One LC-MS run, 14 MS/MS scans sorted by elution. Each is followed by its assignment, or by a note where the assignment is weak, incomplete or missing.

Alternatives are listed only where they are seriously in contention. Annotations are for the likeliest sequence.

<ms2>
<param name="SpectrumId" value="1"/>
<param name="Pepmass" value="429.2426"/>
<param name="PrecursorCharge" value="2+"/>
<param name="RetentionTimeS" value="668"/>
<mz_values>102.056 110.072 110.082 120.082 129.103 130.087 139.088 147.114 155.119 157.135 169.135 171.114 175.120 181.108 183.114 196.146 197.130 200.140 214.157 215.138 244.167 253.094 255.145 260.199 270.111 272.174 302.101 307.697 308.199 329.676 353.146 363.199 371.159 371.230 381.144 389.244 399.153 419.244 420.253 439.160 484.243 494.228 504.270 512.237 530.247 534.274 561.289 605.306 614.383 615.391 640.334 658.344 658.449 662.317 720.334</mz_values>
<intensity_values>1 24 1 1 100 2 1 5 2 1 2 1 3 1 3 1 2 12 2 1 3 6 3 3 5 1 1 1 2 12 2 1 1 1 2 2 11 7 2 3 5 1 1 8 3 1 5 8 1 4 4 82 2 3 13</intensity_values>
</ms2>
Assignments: none
ID: not identified
Neutral mass: 856.471 Da

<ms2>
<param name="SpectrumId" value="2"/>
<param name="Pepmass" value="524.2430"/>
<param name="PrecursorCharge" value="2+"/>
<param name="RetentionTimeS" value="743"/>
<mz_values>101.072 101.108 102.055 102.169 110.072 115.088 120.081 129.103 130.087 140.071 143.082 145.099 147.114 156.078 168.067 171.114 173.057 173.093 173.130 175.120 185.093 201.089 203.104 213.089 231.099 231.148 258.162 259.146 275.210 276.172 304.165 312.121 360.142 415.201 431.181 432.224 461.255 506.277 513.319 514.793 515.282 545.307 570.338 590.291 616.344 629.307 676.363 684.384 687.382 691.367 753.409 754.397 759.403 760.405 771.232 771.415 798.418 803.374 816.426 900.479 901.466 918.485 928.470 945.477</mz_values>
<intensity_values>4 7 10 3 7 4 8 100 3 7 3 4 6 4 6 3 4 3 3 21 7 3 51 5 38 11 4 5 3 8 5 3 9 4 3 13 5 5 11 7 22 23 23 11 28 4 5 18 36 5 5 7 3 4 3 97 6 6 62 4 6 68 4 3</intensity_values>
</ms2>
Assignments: 175.120 [y1 +R], 461.255 [y5], 590.291 [y6 +E], 760.405 [y8 +GL], 173.057 [b2 +DG], 102.055 [imm(E)]
ID: DGDGLETAGGR, tentative
Neutral mass: 1046.471 Da

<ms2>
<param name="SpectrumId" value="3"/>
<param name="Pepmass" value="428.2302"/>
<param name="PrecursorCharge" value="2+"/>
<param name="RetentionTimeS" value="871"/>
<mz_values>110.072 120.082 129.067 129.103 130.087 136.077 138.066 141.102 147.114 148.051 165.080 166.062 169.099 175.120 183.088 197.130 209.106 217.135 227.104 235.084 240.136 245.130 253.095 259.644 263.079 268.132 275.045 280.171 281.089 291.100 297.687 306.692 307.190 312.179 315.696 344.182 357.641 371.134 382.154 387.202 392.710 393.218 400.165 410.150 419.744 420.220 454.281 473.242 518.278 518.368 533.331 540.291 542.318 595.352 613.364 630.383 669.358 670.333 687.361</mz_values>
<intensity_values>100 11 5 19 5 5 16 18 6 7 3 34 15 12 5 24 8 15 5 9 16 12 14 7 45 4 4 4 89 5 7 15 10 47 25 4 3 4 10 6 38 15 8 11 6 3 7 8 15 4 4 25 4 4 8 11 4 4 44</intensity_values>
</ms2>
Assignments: 175.120 [y1 +R], 312.179 [y2 +H], 540.291 [y4 +LD], 687.361 [y5 +F], 344.182 [y5^2], 392.710 [y6^2 +P], 169.099 [b2 +AP], 670.333 [y5-NH3], 141.102 [a2], 473.242 [int. PFLD], 110.072 [imm(H)], 120.082 [imm(F)]
ID: APFLDHR, leaning
Neutral mass: 854.446 Da

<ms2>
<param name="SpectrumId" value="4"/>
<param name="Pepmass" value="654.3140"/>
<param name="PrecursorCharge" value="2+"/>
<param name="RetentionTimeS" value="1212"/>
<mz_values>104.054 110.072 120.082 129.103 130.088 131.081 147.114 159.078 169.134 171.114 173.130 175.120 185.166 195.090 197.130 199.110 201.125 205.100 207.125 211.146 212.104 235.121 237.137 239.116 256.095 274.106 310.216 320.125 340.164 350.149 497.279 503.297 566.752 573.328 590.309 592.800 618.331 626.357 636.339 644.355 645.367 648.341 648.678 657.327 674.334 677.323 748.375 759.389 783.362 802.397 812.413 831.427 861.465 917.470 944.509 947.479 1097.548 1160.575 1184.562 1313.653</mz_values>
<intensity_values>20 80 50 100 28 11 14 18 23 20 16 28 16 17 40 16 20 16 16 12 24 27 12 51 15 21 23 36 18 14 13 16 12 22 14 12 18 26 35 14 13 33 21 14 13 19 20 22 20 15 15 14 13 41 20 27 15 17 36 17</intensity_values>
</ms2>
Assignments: 147.114 [y1 +K], 573.328 [y5], 644.355 [y6 +A], 759.389 [y7 +D], 917.470 [y9 +SA], 205.100 [b2 +FG], 320.125 [b3 +D], 129.103 [y1-H2O], 130.088 [y1-NH3], 626.357 [y6-H2O], 812.413 [y8-H2O], 256.095 [int. DAS-H2O], 274.106 [int. DAS], 120.082 [imm(F)]
ID: FGDASADAPSELK, fairly confident
Neutral mass: 1306.613 Da
Residues whose order the peaks leave open: F1-G2, S5-A6, P9-L12

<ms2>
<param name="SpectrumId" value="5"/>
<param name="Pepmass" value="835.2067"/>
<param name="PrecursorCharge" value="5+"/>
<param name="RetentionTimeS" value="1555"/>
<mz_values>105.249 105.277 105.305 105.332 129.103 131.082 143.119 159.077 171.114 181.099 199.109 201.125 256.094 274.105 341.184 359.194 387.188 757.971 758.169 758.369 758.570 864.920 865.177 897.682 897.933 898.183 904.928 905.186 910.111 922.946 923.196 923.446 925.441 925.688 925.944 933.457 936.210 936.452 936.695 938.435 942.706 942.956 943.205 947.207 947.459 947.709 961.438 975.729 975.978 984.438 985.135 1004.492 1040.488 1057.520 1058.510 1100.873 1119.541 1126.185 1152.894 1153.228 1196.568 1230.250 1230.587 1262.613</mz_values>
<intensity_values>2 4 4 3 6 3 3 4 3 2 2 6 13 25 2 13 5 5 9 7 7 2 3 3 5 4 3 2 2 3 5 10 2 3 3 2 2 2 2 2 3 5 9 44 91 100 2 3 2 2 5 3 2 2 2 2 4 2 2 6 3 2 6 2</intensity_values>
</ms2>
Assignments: none
ID: no confident match
Neutral mass: 4170.997 Da

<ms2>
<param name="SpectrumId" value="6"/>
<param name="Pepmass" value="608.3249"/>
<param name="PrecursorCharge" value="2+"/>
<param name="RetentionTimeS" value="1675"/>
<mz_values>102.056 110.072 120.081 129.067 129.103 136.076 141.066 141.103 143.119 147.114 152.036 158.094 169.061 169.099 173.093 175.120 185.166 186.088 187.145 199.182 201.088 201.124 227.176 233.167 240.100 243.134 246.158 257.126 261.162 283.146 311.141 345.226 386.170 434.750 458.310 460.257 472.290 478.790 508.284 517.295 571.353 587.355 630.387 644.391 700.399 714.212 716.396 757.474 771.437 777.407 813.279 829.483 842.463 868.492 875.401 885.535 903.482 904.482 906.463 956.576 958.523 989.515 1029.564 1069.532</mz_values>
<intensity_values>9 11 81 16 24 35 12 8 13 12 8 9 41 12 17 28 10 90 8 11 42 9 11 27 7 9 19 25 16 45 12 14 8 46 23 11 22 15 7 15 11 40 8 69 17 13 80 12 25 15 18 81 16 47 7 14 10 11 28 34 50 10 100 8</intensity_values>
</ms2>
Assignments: 175.120 [y1 +R], 472.290 [y4 +PSI], 571.353 [y5 +V], 700.399 [y6 +E], 771.437 [y7 +A], 868.492 [y8 +P], 434.750 [y8^2], 508.284 [y9^2 +F], 201.088 [b2 +AE], 158.094 [y1-NH3], 173.093 [a2], 102.056 [imm(E)], 120.081 [imm(F)]
ID: AEFPAEVPSIR, confident
Neutral mass: 1214.635 Da
Residues whose order the peaks leave open: A1-E2, P8-I10
Probable second peptide in the scan: GQAELEELVAR/2 at m/z 607.82, with 186.088 [b2], 246.158 [y2], 257.126 [b3], 345.226 [y3], 386.170 [b4], 458.310 [y4], 587.355 [y5], 716.396 [y6], 829.483 [y7], 958.523 [y8], 1029.564 [y9]

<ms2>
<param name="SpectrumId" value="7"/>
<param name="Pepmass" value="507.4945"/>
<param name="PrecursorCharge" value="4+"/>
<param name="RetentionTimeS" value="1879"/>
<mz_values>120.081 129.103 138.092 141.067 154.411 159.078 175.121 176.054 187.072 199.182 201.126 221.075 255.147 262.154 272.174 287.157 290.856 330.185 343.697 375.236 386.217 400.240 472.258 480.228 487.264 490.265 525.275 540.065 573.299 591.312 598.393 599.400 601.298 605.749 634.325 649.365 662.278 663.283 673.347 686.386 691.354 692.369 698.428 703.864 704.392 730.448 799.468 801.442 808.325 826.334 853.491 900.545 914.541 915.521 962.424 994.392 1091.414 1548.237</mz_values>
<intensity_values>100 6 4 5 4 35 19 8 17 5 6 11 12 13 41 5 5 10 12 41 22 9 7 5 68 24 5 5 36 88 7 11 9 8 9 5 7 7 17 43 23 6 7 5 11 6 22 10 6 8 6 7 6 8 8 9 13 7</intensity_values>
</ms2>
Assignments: none
ID: no peptide assigned
Neutral mass: 2025.949 Da

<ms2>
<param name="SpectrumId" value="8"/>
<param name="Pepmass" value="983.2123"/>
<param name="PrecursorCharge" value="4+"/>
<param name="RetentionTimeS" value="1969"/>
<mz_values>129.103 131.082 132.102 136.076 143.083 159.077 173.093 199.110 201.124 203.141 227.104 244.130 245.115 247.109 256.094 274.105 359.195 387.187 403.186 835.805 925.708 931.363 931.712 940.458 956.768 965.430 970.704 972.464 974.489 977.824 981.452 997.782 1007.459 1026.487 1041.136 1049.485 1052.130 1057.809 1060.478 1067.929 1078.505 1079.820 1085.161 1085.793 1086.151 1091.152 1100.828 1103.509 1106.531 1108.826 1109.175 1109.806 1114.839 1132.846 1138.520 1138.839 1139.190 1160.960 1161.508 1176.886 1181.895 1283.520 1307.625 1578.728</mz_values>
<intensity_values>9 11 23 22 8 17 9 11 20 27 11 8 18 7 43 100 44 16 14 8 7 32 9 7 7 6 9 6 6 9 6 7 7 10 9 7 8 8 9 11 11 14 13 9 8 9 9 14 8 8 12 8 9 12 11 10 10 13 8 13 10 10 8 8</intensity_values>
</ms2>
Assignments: none
ID: no confident match
Neutral mass: 3928.820 Da

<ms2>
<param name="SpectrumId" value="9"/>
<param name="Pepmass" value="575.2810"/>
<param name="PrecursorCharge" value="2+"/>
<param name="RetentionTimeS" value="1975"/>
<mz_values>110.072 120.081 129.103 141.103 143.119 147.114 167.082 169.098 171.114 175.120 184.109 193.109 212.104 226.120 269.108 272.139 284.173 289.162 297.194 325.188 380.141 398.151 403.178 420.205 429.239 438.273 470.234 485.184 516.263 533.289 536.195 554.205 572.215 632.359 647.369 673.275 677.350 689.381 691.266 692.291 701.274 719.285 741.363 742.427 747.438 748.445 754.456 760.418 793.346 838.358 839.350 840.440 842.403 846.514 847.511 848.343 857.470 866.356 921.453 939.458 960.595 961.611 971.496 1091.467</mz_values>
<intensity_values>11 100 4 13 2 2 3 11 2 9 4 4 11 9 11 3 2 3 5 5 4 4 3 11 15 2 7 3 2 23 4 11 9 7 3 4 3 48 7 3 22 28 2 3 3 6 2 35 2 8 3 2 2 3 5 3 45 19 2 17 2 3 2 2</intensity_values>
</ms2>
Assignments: none
ID: unidentified
Neutral mass: 1148.547 Da
Several fragments fit a peptide of similar m/z: HMESSFFPAGVIMNR/3 at m/z 574.94, with 175.120 [y1], 269.108 [b2], 289.162 [y2], 398.151 [b3], 420.205 [y3], 485.184 [b4], 533.289 [y4], 572.215 [b5], 632.359 [y5], 689.381 [y6], 719.285 [b6], 760.418 [y7], 857.470 [y8], 866.356 [b7], 1091.467 [b10]

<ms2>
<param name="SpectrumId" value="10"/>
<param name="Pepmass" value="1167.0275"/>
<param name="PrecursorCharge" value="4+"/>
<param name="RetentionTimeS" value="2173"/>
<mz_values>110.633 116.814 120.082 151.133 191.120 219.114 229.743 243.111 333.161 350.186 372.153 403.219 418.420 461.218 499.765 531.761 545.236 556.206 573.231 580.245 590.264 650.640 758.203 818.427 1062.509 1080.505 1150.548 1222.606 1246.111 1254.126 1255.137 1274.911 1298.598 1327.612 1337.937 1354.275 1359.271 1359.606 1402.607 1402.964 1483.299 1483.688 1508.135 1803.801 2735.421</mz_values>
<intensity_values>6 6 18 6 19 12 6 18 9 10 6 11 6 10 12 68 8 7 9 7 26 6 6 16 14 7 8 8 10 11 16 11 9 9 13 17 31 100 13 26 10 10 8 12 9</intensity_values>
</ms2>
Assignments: none
ID: no reliable match
Neutral mass: 4664.081 Da

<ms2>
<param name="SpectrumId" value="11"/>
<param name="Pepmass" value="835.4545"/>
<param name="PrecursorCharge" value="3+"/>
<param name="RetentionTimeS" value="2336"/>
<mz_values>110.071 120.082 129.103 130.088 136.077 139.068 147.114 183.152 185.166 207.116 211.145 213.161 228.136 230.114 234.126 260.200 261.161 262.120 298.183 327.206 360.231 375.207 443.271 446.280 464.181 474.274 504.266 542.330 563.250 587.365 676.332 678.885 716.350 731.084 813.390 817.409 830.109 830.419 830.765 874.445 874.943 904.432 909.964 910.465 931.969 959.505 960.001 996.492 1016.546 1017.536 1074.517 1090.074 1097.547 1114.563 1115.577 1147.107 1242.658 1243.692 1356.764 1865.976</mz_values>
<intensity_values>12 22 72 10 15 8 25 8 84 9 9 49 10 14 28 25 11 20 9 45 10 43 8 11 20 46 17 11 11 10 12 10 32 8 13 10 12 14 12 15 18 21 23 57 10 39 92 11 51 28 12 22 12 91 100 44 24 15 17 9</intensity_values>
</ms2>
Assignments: none
ID: not identified
Neutral mass: 2503.342 Da

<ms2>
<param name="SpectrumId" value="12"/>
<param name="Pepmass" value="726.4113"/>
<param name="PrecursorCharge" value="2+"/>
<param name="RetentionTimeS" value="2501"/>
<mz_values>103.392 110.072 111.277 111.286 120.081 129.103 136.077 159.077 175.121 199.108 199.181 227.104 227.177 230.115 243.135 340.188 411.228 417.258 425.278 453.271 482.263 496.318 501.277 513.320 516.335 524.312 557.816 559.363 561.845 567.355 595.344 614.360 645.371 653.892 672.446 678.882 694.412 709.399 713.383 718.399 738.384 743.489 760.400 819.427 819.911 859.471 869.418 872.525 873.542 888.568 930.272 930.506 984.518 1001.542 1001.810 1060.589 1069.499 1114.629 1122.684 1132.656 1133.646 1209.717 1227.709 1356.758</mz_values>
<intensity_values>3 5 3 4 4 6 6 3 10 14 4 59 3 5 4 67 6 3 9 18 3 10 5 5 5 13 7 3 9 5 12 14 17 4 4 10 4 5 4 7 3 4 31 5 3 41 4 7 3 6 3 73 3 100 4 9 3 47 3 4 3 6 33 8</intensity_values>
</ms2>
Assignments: none
ID: no reliable match
Neutral mass: 1450.808 Da

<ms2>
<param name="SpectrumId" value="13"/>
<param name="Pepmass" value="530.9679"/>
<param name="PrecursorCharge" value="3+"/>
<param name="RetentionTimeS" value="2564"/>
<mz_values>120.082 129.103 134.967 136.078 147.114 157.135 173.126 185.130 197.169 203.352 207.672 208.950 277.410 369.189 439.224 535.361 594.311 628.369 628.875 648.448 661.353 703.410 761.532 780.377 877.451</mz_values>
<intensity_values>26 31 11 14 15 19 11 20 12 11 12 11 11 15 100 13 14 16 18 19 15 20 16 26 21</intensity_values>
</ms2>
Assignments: none
ID: unassigned
Neutral mass: 1589.882 Da

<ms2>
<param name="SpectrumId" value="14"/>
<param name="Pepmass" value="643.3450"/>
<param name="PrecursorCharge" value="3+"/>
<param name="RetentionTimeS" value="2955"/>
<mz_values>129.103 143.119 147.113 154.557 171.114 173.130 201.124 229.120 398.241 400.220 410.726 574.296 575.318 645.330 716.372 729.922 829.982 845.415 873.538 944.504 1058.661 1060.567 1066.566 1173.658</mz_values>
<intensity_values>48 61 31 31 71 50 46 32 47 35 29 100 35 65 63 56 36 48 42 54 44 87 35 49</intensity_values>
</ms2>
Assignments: 574.296 [y5], 645.330 [y6 +A], 716.372 [y7 +A], 845.415 [y8 +E], 400.220 [b5]
ID: SGAALGEIVSVVEAAGDQVR, fairly confident
Neutral mass: 1927.013 Da
Residues whose order the peaks leave open: S1-L5, G6-V12, G16-R20

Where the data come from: Experimental condition: material: cells; genotype: wild type; treatment: electron donor: methanol; dose: 20 mM; medium: sulfate basal medium with cobalt and vitamin B12; time: mid-exponential phase. Peptides were produced with trypsin as the protease. Peptides were fragmented with HCD and the spectra were recorded on Orbitrap Exploris 480.